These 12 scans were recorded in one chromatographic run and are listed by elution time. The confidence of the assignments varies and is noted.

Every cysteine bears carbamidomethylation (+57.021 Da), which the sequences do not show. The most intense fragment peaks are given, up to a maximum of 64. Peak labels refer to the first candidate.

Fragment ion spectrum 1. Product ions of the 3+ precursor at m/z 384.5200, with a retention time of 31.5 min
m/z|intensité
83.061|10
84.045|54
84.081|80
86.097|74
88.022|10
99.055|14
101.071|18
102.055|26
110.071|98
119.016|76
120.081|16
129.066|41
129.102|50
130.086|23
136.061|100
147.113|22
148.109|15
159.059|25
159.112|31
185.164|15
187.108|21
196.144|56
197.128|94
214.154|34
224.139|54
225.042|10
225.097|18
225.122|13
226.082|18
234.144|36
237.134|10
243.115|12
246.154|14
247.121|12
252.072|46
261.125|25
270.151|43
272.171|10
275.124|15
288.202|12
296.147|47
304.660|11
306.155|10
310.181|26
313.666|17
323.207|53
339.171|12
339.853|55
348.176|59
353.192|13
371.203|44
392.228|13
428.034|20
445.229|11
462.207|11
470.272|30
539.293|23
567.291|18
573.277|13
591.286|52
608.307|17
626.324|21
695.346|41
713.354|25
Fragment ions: [(84.045, "imm Q-NH3"), (84.081, "imm K-NH3"), (86.097, "imm L/I"), (101.071, "a1"), (110.071, "imm H"), (129.102, "y1-H2O"), (130.086, "y1-NH3"), (147.113, "y1"), (214.154, "a2"), (224.139, "b2-H2O"), (225.122, "b2-NH3"), (234.144, "y2"), (270.151, "y5-H3PO4^2"), (313.666, "y6-H3PO4^2"), (323.207, "b3-H2O"), (353.192, "y3-H2O"), (371.203, "y3"), (470.272, "y4"), (539.293, "y5-H3PO4"), (626.324, "y6-H3PO4"), (713.354, "y7-H3PO4")]
What it could be:
- QLVSSS(ph)VHSK (confidence 90%)
- QLVSS(ph)SVHSK (confidence 5%)
Precursor mass error: -0.2 ppm | Protein match: CDC42 effector protein 4 (CDC42EP4, F7F354) | Species: Macaca mulatta

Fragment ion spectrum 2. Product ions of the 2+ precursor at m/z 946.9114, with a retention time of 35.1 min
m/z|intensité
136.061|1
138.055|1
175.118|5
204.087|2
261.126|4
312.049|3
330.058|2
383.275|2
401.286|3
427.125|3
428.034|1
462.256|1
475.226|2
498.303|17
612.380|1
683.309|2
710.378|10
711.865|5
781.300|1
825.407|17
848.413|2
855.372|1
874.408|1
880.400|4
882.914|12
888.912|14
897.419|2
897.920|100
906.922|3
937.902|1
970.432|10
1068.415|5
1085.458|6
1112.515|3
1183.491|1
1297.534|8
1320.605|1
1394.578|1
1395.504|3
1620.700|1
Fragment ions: [(175.118, "y1"), (383.275, "b3"), (475.226, "y5-H3PO4"), (498.303, "b4"), (683.309, "y7-H3PO4"), (710.378, "b6"), (781.300, "y7"), (825.407, "b7"), (897.920, "p-H3PO4^2"), (937.902, "p-H2O^2"), (970.432, "y10-H3PO4"), (1068.415, "y10"), (1085.458, "y11-H3PO4"), (1112.515, "b10"), (1297.534, "y13-H3PO4"), (1320.605, "b12"), (1395.504, "y13"), (1620.700, "b16-H3PO4")]
What it could be:
- LLRDPDDASEAHGS(ph)SSR (confidence 35%)
- LLRDPDDASEAHGSSS(ph)R (confidence 30%)
- LLRDPDDASEAHGSS(ph)SR (confidence 25%)

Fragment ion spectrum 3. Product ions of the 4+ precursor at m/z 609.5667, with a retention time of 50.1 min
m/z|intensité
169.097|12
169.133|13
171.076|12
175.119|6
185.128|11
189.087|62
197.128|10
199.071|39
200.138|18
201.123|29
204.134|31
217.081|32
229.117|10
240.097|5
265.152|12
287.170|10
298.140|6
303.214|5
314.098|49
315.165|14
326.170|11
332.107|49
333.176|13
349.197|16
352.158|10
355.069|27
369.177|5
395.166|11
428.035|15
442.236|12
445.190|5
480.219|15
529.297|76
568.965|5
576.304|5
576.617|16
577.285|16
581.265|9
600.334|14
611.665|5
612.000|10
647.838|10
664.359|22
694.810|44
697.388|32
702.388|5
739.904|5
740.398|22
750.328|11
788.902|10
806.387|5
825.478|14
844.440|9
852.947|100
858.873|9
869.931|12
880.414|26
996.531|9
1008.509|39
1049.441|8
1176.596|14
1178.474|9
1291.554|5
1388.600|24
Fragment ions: [(169.097, "internal PA"), (169.133, "internal PV-CO"), (189.087, "a2"), (197.128, "internal PV"), (199.071, "b2-H2O"), (200.138, "internal AK"), (201.123, "internal IS"), (204.134, "y2"), (217.081, "b2"), (229.117, "internal DI"), (265.152, "y5^2"), (287.170, "internal SAK"), (314.098, "b3-H2O"), (315.165, "y3-H2O"), (326.170, "internal PVE"), (332.107, "b3"), (333.176, "y3"), (349.197, "y7^2"), (445.190, "b4"), (529.297, "y5"), (568.965, "y16^3"), (600.334, "y6"), (611.665, "y17^3"), (612.000, "y17^3 13C"), (664.359, "y19^3"), (697.388, "y7"), (702.388, "y13-H2O^2"), (739.904, "y14^2"), (740.398, "y21^3"), (825.478, "y8"), (844.440, "y16-NH3^2"), (852.947, "y16^2"), (869.931, "b16^2")]
What it could be:
- DTDISAKPEGVREPDKPAPVEGK (confidence 99%)
Precursor mass error: +1.5 ppm | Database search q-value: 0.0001

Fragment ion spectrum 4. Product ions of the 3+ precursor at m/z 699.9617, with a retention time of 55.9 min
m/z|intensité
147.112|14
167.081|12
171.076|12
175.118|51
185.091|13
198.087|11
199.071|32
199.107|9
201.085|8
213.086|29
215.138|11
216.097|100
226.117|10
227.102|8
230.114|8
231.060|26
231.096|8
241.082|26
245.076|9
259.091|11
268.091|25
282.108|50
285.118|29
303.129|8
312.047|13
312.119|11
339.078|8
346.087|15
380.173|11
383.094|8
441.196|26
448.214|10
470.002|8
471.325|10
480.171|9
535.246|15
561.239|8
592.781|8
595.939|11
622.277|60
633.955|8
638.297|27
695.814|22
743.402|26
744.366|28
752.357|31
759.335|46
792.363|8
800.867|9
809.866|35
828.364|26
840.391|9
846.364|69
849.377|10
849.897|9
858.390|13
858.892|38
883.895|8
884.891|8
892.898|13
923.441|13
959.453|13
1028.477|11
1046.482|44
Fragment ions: [(175.118, "y1"), (185.091, "internal PD-CO"), (198.087, "b2-H2O"), (199.071, "b2-NH3"), (213.086, "internal PD"), (216.097, "b2"), (230.114, "internal TQ"), (285.118, "b3-H3PO4"), (303.129, "y6-NH3^2"), (380.173, "y7^2"), (383.094, "b3"), (441.196, "internal PDLD"), (448.214, "y4"), (535.246, "y5"), (622.277, "y6"), (638.297, "y12^2"), (695.814, "y13^2"), (752.357, "y14^2"), (759.335, "y7"), (800.867, "y15-H2O^2"), (809.866, "y15^2"), (828.364, "y8-H2O"), (846.364, "y8"), (858.390, "y16^2"), (892.898, "y17-H3PO4^2"), (959.453, "y9"), (1028.477, "y10-H2O"), (1046.482, "y10")]
What it could be:
- TNS(ph)PDLDTQSLSHSSGTDR (confidence 99%)
Precursor mass error: -0.7 ppm | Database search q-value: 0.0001

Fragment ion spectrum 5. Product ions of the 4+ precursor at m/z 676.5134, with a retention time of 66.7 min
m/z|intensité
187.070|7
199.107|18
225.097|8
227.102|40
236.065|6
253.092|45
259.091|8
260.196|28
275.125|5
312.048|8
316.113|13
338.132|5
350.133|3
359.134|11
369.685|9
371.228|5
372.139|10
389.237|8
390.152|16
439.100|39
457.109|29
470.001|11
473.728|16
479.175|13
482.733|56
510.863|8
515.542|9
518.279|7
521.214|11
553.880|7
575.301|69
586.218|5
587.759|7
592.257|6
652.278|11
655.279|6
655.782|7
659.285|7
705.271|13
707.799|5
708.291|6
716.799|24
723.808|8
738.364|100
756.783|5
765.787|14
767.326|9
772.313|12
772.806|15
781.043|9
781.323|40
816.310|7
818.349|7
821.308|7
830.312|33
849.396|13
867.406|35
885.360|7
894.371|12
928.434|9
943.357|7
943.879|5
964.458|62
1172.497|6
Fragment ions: [(187.070, "internal GE"), (199.107, "internal EP-CO"), (225.097, "a2"), (227.102, "internal EP"), (253.092, "b2"), (259.091, "internal EE"), (260.196, "y2"), (275.125, "internal HH"), (316.113, "internal GEE"), (350.133, "internal EYG"), (369.685, "y6^2"), (371.228, "y3-H2O"), (389.237, "y3"), (390.152, "b3"), (473.728, "y8-H2O^2"), (479.175, "internal EYGE"), (482.733, "y8^2"), (518.279, "y4"), (575.301, "y5"), (705.271, "internal PEYGEE"), (738.364, "y6"), (756.783, "b12-H3PO4^2"), (821.308, "b13-H3PO4^2"), (849.396, "y7-H2O"), (867.406, "y7"), (964.458, "y8")]
What it could be:
- DHHS(ph)THYRAS(ph)EEEPEYGEEIK (confidence 35%)
- DHHST(ph)HYRAS(ph)EEEPEYGEEIK (confidence 15%)
- DHHSTHY(ph)RAS(ph)EEEPEYGEEIK (confidence 15%)
- DHHS(ph)THY(ph)RASEEEPEYGEEIK (confidence 15%)

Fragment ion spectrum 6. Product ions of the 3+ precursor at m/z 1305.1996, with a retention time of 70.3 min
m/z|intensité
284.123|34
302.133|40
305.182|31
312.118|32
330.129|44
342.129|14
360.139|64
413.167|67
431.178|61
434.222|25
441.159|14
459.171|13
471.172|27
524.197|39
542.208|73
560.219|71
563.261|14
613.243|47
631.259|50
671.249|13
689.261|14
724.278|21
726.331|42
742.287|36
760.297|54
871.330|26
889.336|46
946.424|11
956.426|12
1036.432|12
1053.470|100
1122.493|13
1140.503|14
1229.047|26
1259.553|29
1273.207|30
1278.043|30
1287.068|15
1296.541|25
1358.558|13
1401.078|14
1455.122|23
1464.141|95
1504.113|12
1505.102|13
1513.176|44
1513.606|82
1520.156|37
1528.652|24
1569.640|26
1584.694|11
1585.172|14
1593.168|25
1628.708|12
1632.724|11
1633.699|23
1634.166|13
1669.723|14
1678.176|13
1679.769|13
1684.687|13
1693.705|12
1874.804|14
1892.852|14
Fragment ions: [(284.123, "b3-H2O"), (302.133, "b3"), (305.182, "y3"), (312.118, "internal EEA-H2O"), (330.129, "internal EEA"), (342.129, "internal ETE-H2O"), (360.139, "internal ETE"), (413.167, "b4-H2O"), (431.178, "b4"), (434.222, "y4"), (459.171, "internal EEAE"), (471.172, "internal PEED"), (542.208, "b5-H2O"), (560.219, "b5"), (563.261, "y5"), (613.243, "b6-H2O"), (631.259, "b6"), (726.331, "y6"), (742.287, "b7-H2O"), (760.297, "b7"), (871.330, "b8-H2O"), (889.336, "b8"), (946.424, "y17-H3PO4^2"), (956.426, "y8"), (1036.432, "y9-NH3"), (1053.470, "y9"), (1122.493, "y10-H3PO4"), (1229.047, "y22-H3PO4^2"), (1259.553, "y11-H3PO4"), (1278.043, "y22^2"), (1464.141, "y26-H3PO4^2"), (1504.113, "y26-H2O^2"), (1528.652, "y27-H3PO4^2"), (1593.168, "y28-H3PO4^2"), (1628.708, "y29-H3PO4^2"), (1632.724, "y15-H3PO4")]
What it could be:
- AETEEAEEPEEDGEEHICVSASKHS(ph)PTEYEESAK (confidence 55%)
- AETEEAEEPEEDGEEHICVSAS(ph)KHSPTEYEESAK (confidence 25%)
- AETEEAEEPEEDGEEHICVS(ph)ASKHSPTEYEESAK (confidence 20%)

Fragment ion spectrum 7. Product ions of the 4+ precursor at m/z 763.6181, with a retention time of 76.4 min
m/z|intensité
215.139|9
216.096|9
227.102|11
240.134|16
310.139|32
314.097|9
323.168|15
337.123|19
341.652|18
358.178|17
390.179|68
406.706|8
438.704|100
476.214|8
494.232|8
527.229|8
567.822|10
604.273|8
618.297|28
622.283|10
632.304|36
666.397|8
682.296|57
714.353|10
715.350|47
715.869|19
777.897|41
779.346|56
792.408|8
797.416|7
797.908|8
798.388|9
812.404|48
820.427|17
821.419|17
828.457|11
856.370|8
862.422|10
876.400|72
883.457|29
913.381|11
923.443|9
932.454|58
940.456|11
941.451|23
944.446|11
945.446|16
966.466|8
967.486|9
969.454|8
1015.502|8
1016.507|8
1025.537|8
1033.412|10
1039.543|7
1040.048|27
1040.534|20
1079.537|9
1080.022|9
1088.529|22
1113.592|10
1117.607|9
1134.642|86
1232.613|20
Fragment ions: [(215.139, "internal TL"), (216.096, "internal SQ"), (310.139, "internal PPD"), (323.168, "internal PPQ"), (341.652, "y6^2"), (358.178, "y7-CH4SO^2"), (390.179, "y7^2"), (406.706, "y8-CH4SO^2"), (438.704, "y8^2"), (527.229, "internal PGPM(ox)Q"), (567.822, "b11-H3PO4^2"), (618.297, "y6-CH4SO"), (622.283, "internal PPDPSQ"), (632.304, "internal PPQPPD"), (682.296, "y6"), (715.350, "y7-CH4SO"), (777.897, "b14^2"), (779.346, "y7"), (812.404, "y8-CH4SO"), (876.400, "y8"), (923.443, "b26^3"), (932.454, "b17^2"), (940.456, "y9-CH4SO"), (1015.502, "b19-H2O^2"), (1039.543, "b20-H3PO4^2"), (1080.022, "b20-NH3^2"), (1088.529, "b20^2"), (1134.642, "b11-H3PO4"), (1232.613, "b11")]
What it could be:
- RRATLGPT(ph)PTTPPQPPDPSQPPPGPM(ox)QH (confidence 65%)
- RRATLGPTPTT(ph)PPQPPDPSQPPPGPM(ox)QH (confidence 10%)
- RRAT(ph)LGPTPTTPPQPPDPSQPPPGPM(ox)QH (confidence 5%)
- RRATLGPTPT(ph)TPPQPPDPSQPPPGPM(ox)QH (confidence 5%)

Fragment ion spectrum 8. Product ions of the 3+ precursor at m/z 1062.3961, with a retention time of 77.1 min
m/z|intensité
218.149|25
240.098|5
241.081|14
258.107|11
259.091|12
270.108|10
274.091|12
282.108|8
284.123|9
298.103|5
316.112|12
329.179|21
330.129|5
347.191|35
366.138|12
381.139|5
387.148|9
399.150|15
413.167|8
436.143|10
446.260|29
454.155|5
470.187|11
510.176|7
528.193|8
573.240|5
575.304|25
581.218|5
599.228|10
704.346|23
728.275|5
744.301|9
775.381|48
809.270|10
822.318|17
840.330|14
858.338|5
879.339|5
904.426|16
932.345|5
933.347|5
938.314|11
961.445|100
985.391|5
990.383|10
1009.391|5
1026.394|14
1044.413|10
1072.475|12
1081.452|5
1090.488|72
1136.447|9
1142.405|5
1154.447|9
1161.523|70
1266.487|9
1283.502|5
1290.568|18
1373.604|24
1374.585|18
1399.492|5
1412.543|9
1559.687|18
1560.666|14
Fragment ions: [(218.149, "y2"), (240.098, "internal EQ-H2O"), (241.081, "internal EE-H2O"), (258.107, "internal EQ"), (259.091, "internal EE"), (298.103, "internal EEG-H2O"), (316.112, "internal EEG"), (329.179, "y3-H2O"), (330.129, "internal EAE"), (347.191, "y3"), (387.148, "internal EQE"), (446.260, "y4"), (575.304, "y5"), (704.346, "y6"), (775.381, "y7"), (809.270, "b7-H2O"), (858.338, "b8-H3PO4"), (904.426, "y8"), (938.314, "b8-H2O"), (961.445, "y9"), (1044.413, "b10-H3PO4"), (1072.475, "y10-H2O"), (1090.488, "y10"), (1161.523, "y11"), (1290.568, "y12"), (1373.604, "y13-H3PO4"), (1399.492, "b12")]
What it could be:
- EGSS(ph)EKEEGEQEEGET(ph)EAEGEAEEVEAK (confidence 55%)
- EGS(ph)SEKEEGEQEEGET(ph)EAEGEAEEVEAK (confidence 40%)
Protein match: Vimentin (EGK_21230, G8F1E9) | Species: Macaca mulatta

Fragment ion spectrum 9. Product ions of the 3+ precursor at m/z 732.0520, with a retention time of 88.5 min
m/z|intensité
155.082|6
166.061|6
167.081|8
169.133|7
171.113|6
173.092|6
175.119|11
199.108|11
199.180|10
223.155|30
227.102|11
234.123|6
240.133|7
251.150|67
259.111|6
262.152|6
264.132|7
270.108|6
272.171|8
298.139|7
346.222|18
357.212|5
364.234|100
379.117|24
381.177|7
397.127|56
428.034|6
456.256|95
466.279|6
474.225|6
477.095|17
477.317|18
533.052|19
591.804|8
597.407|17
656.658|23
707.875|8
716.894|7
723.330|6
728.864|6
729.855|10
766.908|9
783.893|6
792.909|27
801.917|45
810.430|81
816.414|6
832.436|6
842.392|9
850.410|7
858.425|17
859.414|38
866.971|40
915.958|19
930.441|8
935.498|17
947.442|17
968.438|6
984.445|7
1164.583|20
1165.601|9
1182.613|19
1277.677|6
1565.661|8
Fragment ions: [(155.082, "internal TA-H2O"), (173.092, "internal TA"), (175.119, "y1"), (199.108, "internal PE-CO"), (199.180, "a2"), (223.155, "internal IH-CO"), (227.102, "internal PE"), (251.150, "internal IH"), (262.152, "y2"), (298.139, "internal APE"), (346.222, "b3-H2O"), (364.234, "b3"), (381.177, "y6-H2O^2"), (456.256, "y4"), (474.225, "y8^2"), (477.317, "b4"), (656.658, "y18^3"), (729.855, "y13^2"), (766.908, "y15-H3PO4^2"), (810.430, "y16-H3PO4^2"), (850.410, "y16-H2O^2"), (859.414, "y16^2"), (866.971, "y17-H3PO4^2"), (915.958, "y17^2"), (935.498, "y18-H3PO4^2"), (947.442, "y8")]
What it could be:
- LIHLSTAPEATLPARS(ph)PPSR (confidence 90%)
Precursor mass error: +1.6 ppm | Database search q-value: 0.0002 | Protein match: Adhesion G protein-coupled receptor B1 (ADGRB1, F7GRY4) | Species: Macaca mulatta

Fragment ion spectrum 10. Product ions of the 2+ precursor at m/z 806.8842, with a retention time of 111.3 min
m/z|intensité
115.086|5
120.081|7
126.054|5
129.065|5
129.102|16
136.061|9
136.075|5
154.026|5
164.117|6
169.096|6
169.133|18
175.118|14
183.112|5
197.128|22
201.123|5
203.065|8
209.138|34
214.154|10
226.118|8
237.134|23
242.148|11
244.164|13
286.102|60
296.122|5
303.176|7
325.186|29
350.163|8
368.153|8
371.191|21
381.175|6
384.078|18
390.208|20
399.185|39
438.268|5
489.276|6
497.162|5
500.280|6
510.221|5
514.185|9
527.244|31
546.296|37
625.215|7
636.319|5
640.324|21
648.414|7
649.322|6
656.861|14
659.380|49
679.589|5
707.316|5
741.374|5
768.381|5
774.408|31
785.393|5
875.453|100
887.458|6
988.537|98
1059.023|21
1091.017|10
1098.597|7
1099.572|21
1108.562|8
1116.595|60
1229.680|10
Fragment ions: [(129.065, "internal GA"), (175.118, "y1"), (203.065, "b2"), (214.154, "internal LQ-CO"), (242.148, "internal LQ"), (286.102, "b3-H3PO4"), (303.176, "y3"), (384.078, "b3"), (390.208, "y4"), (399.185, "b4-H3PO4"), (489.276, "y5"), (497.162, "b4"), (527.244, "b5-H3PO4"), (546.296, "y6"), (625.215, "b5"), (640.324, "b6-H3PO4"), (656.861, "y13-H3PO4^2"), (659.380, "y7"), (741.374, "b7-H3PO4"), (774.408, "y8"), (875.453, "y9"), (988.537, "y10"), (1099.572, "y11-NH3"), (1116.595, "y11"), (1229.680, "y12")]
What it could be:
- SDT(ph)LQITDLGVSGAR (confidence 90%)
- S(ph)DTLQITDLGVSGAR (confidence 10%)
Precursor mass error: +2.1 ppm | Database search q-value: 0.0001

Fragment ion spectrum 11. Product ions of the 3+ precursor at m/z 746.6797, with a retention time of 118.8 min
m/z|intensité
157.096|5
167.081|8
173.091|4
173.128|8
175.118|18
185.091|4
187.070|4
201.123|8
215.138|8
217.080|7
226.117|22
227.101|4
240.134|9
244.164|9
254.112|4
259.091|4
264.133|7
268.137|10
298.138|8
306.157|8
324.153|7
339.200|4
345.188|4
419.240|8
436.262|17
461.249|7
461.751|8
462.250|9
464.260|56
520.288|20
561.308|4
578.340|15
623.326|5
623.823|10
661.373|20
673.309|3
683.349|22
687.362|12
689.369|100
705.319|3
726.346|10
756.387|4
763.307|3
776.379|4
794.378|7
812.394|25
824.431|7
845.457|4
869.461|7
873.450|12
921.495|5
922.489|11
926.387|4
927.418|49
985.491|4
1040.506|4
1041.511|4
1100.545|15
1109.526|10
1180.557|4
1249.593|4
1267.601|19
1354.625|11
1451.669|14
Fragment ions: [(157.096, "internal PS-CO"), (167.081, "internal PS-H2O"), (175.118, "y1"), (185.091, "internal PS"), (215.138, "internal TL"), (226.117, "internal PQ"), (268.137, "b2"), (306.157, "y2"), (345.188, "b6^2"), (419.240, "y3"), (436.262, "a4"), (464.260, "b4"), (520.288, "y4"), (561.308, "b5"), (661.373, "a6"), (683.349, "y5"), (689.369, "b6"), (726.346, "y13-H3PO4^2"), (794.378, "y6-H2O"), (812.394, "y6"), (845.457, "a8"), (873.450, "b8"), (927.418, "y7"), (1040.506, "y8"), (1041.511, "y8 13C"), (1100.545, "b11-H3PO4"), (1109.526, "y9-H3PO4"), (1180.557, "y10-H3PO4"), (1267.601, "y11-H3PO4"), (1354.625, "y12-H3PO4"), (1451.669, "y13-H3PO4")]
What it could be:
- (pyro)-QRPVPQPSSAS(ph)LDEYTLMR (confidence 85%)
- (pyro)-QRPVPQPSS(ph)ASLDEYTLMR (confidence 15%)
Precursor mass error: -0.7 ppm | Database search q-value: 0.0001 | Protein match: Insulin receptor substrate 2 (IRS2, F7DE94) | Species: Macaca mulatta

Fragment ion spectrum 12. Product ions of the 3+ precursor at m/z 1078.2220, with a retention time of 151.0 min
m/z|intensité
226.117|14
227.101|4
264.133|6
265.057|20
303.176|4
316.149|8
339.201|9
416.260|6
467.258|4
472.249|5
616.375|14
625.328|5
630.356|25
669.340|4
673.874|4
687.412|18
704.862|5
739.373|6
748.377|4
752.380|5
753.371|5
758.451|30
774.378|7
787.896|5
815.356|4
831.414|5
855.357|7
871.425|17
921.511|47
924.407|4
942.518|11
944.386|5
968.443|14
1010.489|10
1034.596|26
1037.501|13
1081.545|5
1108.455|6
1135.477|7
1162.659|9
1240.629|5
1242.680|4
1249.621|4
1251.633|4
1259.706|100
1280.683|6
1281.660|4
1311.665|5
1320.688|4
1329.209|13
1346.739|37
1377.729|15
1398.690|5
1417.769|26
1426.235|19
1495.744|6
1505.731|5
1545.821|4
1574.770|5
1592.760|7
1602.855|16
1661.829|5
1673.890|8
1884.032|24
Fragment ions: [(226.117, "internal PQ"), (227.101, "internal PE"), (265.057, "internal PS(ph)"), (303.176, "y2"), (339.201, "internal PQL"), (416.260, "y3"), (467.258, "internal PLAGQ"), (616.375, "y5"), (630.356, "y11^2"), (673.874, "y12^2"), (687.412, "y6"), (758.451, "y7"), (921.511, "y8"), (942.518, "y18^2"), (1034.596, "y9"), (1162.659, "y10"), (1242.680, "y11-NH3"), (1251.633, "b12-H3PO4"), (1259.706, "y11"), (1280.683, "y24^2"), (1320.688, "y25-NH3^2"), (1329.209, "y25^2"), (1346.739, "y12"), (1377.729, "y26^2"), (1417.769, "y13"), (1545.821, "y14"), (1602.855, "y15"), (1673.890, "y16"), (1884.032, "y18")]
What it could be:
- TLPS(ph)PPPEEAHLPLAGQASPQLYAASLLQR (confidence 90%)
- T(ph)LPSPPPEEAHLPLAGQASPQLYAASLLQR (confidence 10%)
Precursor mass error: +3.5 ppm

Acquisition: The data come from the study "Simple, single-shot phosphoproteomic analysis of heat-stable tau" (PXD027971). The study covers Macaca mulatta and Rattus norvegicus. Recorded for this sample: material: dorsolateral prefrontal cortex; time: 7 years of age; age group: young; extract: heat-stable fraction, TiO2 phosphopeptide enrichment. The proteins underwent trypsin digestion. Instrument for these spectra: Q Exactive.